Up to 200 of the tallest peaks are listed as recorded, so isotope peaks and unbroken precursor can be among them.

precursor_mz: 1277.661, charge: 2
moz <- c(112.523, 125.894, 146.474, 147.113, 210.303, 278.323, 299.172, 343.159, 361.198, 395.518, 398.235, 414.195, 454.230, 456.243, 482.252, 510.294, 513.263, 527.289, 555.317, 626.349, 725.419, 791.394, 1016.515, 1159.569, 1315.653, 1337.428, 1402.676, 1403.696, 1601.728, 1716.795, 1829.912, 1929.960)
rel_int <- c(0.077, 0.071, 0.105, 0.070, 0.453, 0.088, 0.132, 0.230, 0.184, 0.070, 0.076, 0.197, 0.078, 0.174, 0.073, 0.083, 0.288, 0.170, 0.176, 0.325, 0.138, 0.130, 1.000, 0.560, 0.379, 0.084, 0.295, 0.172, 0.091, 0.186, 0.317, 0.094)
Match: VLDGAVAVLDAQSGVE[Methyl]PQTETVWR (weak, 40%)
Observed mass: 2553.307 Da
Annotation: 299.172 is internal-GAVA, 343.159 is internal-DGAV, 361.198 is y2, 456.243 is b5, 555.317 is b6, 626.349 is b7, 725.419 is b8, 791.394 is y6, 1016.515 is y8, 1159.569 is y9, 1315.653 is y11, 1402.676 is y12, 1716.795 is y15, 1829.912 is y16

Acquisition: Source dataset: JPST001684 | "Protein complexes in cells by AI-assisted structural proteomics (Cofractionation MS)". The sample was taken from Bacillus subtilis subsp. subtilis str. 168. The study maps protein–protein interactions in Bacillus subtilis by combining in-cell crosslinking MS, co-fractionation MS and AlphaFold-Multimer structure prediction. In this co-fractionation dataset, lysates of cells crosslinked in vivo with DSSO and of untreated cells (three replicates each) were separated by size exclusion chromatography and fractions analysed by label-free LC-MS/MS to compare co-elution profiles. The sample: strain: 168. Enzyme used for proteolysis: trypsin. MS/MS acquired on Q Exactive.